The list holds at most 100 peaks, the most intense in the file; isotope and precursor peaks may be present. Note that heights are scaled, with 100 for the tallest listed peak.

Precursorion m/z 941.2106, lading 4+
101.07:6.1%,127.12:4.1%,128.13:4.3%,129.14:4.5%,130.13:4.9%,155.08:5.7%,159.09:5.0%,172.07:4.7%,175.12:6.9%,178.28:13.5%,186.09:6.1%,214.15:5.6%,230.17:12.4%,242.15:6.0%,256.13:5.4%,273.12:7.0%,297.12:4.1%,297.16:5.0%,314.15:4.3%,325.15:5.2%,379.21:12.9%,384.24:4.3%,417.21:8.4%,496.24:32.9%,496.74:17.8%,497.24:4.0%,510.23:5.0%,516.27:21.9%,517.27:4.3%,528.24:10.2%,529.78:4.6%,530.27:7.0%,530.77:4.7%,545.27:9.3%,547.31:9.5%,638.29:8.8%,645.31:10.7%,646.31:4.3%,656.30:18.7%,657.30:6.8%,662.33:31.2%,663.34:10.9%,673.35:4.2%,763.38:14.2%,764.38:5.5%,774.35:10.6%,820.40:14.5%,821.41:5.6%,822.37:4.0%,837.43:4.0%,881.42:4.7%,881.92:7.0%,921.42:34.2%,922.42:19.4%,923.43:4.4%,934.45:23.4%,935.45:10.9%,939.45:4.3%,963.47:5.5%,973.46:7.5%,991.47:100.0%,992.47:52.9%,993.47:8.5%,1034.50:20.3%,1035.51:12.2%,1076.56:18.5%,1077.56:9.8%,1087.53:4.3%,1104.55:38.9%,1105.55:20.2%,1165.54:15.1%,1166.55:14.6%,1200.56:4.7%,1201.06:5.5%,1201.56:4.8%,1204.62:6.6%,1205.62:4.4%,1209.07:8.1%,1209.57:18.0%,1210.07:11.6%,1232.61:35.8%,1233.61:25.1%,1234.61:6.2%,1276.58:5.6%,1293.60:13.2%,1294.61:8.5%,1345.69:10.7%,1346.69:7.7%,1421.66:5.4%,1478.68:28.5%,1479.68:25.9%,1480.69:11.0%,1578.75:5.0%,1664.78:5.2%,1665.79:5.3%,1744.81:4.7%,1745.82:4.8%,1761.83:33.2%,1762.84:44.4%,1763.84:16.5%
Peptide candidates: {"[TMT6plex]-PGYDTGNGIQLPGTSGQQPSVGQQMIFEEHGFR": 0.99}
Calculated mass: 3760.8107 Da; Bond coverage: 23 of 32; Termini: one end was not made by the enzyme; Order not fixed by the main ion series: P1-G2, P12-Q18, S20-V21, G31-F32
Annotation: 175.12 -> y1, 379.21 -> y3, 516.27 -> y4, 645.31 -> y5, 774.35 -> y6, 921.42 -> y7, 1034.50 -> y8, 1165.54 -> y9, 1293.60 -> y10, 1421.66 -> y11, 1478.68 -> y12, 1664.78 -> y14, 1761.83 -> y15, 881.42 -> y15^2+, 1209.07 -> y22^2+, 384.24 -> b2, 547.31 -> b3, 662.33 -> b4, 763.38 -> b5, 820.40 -> b6, 934.45 -> b7, 991.47 -> b8, 1104.55 -> b9, 1232.61 -> b10, 1345.69 -> b11, 1276.58 -> y10-17, 1744.81 -> y15-17, 1200.56 -> y22-17^2+, 973.46 -> b8-18, 1087.53 -> b9-17, 963.47 -> a8, 1076.56 -> a9, 1204.62 -> a10, 155.08 -> PG internal, 172.07 -> GN internal, 186.09 -> GQ internal, 214.15 -> IQ-28 internal, 242.15 -> IQ internal, 256.13 -> PGT internal, 273.12 -> TGN internal, 314.15 -> GQQ internal, 528.24 -> PGTSGQ internal, 101.07 -> imm(Q), 230.17 -> intact tag, 127.12 -> tag reporter, 128.13 -> tag reporter, 129.14 -> tag reporter, 130.13 -> tag reporter, 517.27 -> y4 iso1, 646.31 -> y5 iso1, 663.34 -> b4 iso1, 764.38 -> b5 iso1, 821.41 -> b6 iso1, 881.92 -> y15^2+ iso1, 922.42 -> y7 iso1, 923.43 -> y7 iso2, 935.45 -> b7 iso1, 992.47 -> b8 iso1, 993.47 -> b8 iso2, 1035.51 -> y8 iso1, 1077.56 -> a9 iso1, 1105.55 -> b9 iso1, 1166.55 -> y9 iso1, 1201.06 -> y22-17^2+ iso1, 1201.56 -> y22-17^2+ iso2, 1205.62 -> a10 iso1, 1209.57 -> y22^2+ iso1, 1210.07 -> y22^2+ iso2, 1233.61 -> b10 iso1, 1234.61 -> b10 iso2, 1294.61 -> y10 iso1, 1346.69 -> b11 iso1, 1479.68 -> y12 iso1, 1480.69 -> y12 iso2, 1665.79 -> y14 iso1, 1745.82 -> y15-17 iso1, 1762.84 -> y15 iso1, 1763.84 -> y15 iso2

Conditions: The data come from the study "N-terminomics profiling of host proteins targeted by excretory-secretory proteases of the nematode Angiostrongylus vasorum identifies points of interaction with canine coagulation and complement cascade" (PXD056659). Organisms in this study: Canis lupus familiaris and Angiostrongylus vasorum. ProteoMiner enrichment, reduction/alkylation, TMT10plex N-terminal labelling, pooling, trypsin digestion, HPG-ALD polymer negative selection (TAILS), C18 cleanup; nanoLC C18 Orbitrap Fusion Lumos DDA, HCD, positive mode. Experimental condition: material: plasma (citrate); health: healthy; tmt channels: Angiostrongylus vasorum ESP-treated and PBS control, 5 dogs each; extract: post-polymer N-terminal peptides (TAILS). The protease used was trypsin. The instrument in this experiment was Orbitrap Fusion Lumos; ions were fragmented by HCD.